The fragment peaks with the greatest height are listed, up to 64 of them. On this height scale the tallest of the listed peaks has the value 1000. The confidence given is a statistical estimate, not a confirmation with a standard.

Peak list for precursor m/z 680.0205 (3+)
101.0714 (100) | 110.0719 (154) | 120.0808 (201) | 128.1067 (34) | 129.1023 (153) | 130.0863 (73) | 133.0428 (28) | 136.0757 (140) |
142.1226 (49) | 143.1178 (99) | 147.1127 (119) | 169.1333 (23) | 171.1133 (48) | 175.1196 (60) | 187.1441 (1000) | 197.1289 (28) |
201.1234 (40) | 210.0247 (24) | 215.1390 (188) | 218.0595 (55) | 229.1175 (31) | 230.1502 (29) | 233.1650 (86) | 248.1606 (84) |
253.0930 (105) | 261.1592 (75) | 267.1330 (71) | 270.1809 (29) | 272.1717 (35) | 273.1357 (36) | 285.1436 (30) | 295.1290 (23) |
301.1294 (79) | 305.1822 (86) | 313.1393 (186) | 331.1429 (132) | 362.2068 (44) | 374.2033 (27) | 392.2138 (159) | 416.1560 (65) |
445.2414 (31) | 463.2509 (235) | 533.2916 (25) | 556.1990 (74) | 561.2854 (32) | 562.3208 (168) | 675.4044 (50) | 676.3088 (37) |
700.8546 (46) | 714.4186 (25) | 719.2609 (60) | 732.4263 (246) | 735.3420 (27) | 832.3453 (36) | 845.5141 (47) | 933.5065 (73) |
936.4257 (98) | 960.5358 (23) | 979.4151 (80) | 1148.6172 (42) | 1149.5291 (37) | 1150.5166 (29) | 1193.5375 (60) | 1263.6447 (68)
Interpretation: TIFLYHDSTDIGLVASGTK
Chance of being right: 99%
Mods: none
Molecular formula: C92H144N22O30
Monoisotopic mass: 2037.0419 Da
Share of listed intensity explained: 75%
Source protein: Disintegrin and metalloproteinase domain-containing protein 7 (ADAM7, Q9H2U9)
Position in protein: 591-609
Assignments:
187.1441 a2
732.4263 y8
463.2509 y5
120.0808 imm. F
215.1390 b2
562.3208 y6
392.2138 y4
110.0719 imm. H
129.1023 y1-H2O
136.0757 imm. Y
147.1127 y1
253.0930 internal HD
143.1178 internal IG-CO
233.1650 internal IF-CO
305.1822 y3
248.1606 y2
301.1294 internal YH
261.1592 internal IF
130.0863 y1-NH3
1263.6447 y13
416.1560 internal YHD
1193.5375 b10
675.4044 y7
171.1133 internal IG
845.5141 y9
700.8546 y14++
362.2068 b3
1148.6172 y12
201.1234 internal DI-CO
273.1357 internal YH-CO
561.2854 internal FLYH
229.1175 internal DI
445.2414 y5-H2O
230.1502 y2-H2O
270.1809 internal GLV
197.1289 b2-H2O
374.2033 y4-H2O
714.4186 y8-H2O
960.5358 y10

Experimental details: organism=Homo sapiens. Sample details: material: ejaculated spermatozoa. The proteins underwent trypsin digestion. For these spectra the fragmentation method was HCD.